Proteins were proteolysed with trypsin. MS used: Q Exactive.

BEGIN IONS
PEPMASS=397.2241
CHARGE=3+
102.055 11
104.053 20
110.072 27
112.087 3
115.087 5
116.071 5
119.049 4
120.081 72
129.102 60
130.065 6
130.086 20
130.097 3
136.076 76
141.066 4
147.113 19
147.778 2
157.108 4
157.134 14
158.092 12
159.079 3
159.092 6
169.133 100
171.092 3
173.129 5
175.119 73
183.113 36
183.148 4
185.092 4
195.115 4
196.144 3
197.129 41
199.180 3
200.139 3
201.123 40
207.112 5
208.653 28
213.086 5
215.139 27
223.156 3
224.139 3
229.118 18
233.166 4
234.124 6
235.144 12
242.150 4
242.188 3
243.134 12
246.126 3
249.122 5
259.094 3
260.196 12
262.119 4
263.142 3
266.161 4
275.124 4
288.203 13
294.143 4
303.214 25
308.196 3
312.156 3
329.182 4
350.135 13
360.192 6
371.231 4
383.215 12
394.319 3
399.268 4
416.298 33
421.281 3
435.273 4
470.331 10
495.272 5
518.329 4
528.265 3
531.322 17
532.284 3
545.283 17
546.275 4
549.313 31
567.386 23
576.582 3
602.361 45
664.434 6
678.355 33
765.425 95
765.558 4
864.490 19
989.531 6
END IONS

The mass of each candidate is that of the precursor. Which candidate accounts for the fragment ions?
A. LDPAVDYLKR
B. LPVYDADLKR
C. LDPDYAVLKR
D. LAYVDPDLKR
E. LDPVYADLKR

The answer is LDPVYADLKR, option E.

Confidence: 0.99
Peak labels:
765.425 → y6
136.076 → Y immonium
175.119 → y1
602.361 → y5
201.123 → a2
416.298 → y3
208.653 → y3++
303.214 → y2
864.490 → y7
229.118 → b2
531.322 → y4
350.135 → YAD internal
158.092 → y1-NH3
383.215 → y6++
360.192 → PVY internal
399.268 → y3-NH3
157.108 → y1-H2O
200.139 → y3-NH3++
312.156 → DPV internal
112.087 → R-NH3 immonium